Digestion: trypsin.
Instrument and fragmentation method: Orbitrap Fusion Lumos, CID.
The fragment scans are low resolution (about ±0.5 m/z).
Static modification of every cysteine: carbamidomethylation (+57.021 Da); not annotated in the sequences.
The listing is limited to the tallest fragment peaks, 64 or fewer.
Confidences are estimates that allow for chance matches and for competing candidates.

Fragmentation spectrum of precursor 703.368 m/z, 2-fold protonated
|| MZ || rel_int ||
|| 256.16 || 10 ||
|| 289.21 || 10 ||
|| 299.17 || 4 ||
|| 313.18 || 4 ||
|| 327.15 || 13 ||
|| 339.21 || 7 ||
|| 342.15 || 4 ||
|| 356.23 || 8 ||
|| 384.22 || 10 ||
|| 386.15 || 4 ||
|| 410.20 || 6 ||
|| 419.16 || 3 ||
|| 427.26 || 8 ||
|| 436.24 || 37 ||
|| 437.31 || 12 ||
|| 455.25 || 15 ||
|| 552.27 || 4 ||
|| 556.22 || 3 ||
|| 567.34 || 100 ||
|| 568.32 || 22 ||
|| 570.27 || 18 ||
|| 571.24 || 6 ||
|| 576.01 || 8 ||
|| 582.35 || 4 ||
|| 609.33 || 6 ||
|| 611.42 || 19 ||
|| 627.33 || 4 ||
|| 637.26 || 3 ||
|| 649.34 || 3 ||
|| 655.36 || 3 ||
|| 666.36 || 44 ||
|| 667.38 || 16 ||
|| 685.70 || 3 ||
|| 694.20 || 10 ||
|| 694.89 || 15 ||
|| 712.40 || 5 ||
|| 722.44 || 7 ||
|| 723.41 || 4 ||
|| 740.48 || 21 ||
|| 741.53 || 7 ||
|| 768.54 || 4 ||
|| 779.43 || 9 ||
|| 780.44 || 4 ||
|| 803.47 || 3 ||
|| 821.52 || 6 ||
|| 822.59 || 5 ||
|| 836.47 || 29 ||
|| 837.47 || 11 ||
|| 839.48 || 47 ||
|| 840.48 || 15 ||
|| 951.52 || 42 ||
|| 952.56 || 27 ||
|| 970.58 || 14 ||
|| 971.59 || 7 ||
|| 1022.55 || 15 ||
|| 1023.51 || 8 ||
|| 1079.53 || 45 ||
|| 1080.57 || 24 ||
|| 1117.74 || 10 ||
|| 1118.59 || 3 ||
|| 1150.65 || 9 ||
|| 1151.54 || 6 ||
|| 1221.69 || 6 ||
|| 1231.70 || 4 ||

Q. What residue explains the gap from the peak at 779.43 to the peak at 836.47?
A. That is a gap of 57.04, so it matches glycine (G) (residue mass 57.02).

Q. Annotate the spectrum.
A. b3+ = 256.16, y2+ = 289.21, a4+ = 299.17, b4+ = 327.15, a5+ = 356.23, b5+ = 384.22, a6+ = 427.26, y3+ = 436.24, b6+ = 455.25, b7-H2O+ = 552.27, y4+ = 567.34, y4+ 13C = 568.32, b7+ = 570.27, b7+ 13C = 571.24, y11++ = 576.01, b8-H2O+ = 609.33, y12++ = 611.42, b8+ = 627.33, y5-NH3+ = 649.34, y5+ = 666.36, y5+ 13C = 667.38, p-H2O++ = 694.20, a9+ = 712.40, b9-H2O+ = 722.44, b9+ = 740.48, b9+ 13C = 741.53, y6+ = 779.43, y6+ 13C = 780.44, b10-H2O+ = 821.52, y7+ = 836.47, y7+ 13C = 837.47, b10+ = 839.48, b10+ 13C = 840.48, y8+ = 951.52, y8+ 13C = 952.56, b11+ = 970.58, b11+ 13C = 971.59, y9+ = 1022.55, y9+ 13C = 1023.51, y10+ = 1079.53, y10+ 13C = 1080.57, y11+ = 1150.65, y11+ 13C = 1151.54, y12+ = 1221.69, b13+ = 1231.70

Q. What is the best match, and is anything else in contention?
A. LAAAGADGLVMFNR
Reliability: almost certain